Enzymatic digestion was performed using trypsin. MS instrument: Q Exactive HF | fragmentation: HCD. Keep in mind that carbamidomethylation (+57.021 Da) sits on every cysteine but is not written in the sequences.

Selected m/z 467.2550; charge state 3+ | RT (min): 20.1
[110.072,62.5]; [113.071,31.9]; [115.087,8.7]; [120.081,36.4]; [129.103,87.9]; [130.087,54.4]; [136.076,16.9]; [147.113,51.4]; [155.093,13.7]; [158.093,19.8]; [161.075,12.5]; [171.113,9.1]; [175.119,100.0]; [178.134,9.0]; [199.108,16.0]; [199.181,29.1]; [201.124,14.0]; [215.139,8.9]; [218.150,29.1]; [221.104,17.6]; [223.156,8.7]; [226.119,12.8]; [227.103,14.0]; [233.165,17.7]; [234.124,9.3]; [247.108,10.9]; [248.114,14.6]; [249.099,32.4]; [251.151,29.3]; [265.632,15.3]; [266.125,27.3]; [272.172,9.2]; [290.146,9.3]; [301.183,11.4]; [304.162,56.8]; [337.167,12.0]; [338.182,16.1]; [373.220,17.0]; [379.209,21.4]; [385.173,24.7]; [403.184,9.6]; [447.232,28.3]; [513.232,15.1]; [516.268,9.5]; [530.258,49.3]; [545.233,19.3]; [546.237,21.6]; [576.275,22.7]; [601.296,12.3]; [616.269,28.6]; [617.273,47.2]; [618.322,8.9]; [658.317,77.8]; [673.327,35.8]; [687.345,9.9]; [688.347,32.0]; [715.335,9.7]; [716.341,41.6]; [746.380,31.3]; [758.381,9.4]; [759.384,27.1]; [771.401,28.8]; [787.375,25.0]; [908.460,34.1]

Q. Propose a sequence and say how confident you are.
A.
1. ILHQHLGAPEER (98%)

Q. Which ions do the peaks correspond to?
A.
H immonium 110.07
y1-NH3 158.09
y1 175.12
a2 199.18
internal-GAP 226.12
y4++ 265.63
y2 304.16
internal-LHQ 379.21
internal-HQH 403.18
y4-NH3 513.23
internal-LHQH 516.27
y4 530.26
y5 601.30
y6 658.32
y7 771.40
y8 908.46

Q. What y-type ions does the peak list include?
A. y1, y2, y4, y5, y6, y7 and y8.

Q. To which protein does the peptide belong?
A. Myoferlin (Myof, Q69ZN7), residues 1702 to 1713.

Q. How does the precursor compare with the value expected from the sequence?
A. Expected m/z 467.2529; deviation +4.5 ppm.

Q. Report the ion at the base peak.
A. The ion y1 accounts for m/z 175.119: the last residue (R), charge 1+.